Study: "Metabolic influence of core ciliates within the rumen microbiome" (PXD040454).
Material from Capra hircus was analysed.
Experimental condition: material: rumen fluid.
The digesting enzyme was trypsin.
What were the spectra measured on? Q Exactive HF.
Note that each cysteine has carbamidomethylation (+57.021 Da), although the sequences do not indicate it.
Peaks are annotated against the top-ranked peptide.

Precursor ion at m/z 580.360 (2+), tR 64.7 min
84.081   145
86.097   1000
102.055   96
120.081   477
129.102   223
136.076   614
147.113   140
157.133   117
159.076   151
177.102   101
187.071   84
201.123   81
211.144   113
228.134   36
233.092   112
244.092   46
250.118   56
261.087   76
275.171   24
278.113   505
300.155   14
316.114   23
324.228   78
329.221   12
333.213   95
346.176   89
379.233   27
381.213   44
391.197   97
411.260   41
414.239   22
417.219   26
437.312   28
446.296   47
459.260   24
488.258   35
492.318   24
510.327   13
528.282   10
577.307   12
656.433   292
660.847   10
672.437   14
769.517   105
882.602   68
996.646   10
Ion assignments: {"84.081": "K-NH3 immonium", "86.097": "L/I immonium", "129.102": "y1-H2O", "136.076": "Y immonium", "147.113": "y1", "201.123": "IS internal", "211.144": "LP internal", "228.134": "NI internal", "250.118": "a2", "261.087": "b2-NH3", "278.113": "b2", "324.228": "ILP internal", "333.213": "y3", "391.197": "b3", "411.260": "PLIS internal", "437.312": "ILPL internal", "446.296": "y4", "510.327": "PLISV internal", "656.433": "y6", "769.517": "y7", "882.602": "y8", "996.646": "y9"}
What it could be:
#1 YNILPLISVK | 0.99
Modifications: none
Chemical formula: C56H94N12O14
Share of listed intensity explained: 71%
Cleavages seen: 7 of 9
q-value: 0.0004
Neutral mass: 1158.705 Da
Order taken from the database: P5-L6, S8-V9